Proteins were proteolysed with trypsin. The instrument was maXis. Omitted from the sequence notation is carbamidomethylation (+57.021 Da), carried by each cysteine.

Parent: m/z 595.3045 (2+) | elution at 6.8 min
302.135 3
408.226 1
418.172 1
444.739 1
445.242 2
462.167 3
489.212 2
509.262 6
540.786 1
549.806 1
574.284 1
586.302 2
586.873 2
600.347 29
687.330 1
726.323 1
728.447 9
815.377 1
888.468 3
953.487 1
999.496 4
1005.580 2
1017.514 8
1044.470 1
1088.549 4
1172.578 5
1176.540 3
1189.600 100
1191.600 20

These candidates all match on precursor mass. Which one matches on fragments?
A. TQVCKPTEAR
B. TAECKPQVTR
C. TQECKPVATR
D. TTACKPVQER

(B)

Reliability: 0.99
Peak identities: [(1189.600, "precursor"), (600.347, "y5"), (728.447, "y6"), (1017.514, "y8"), (509.262, "y8++"), (999.496, "y8-H2O"), (1088.549, "y9"), (888.468, "y7"), (462.167, "b4"), (302.135, "b3"), (489.212, "int AECK"), (586.302, "precursor-H2O++"), (815.377, "b7"), (444.739, "y7++")]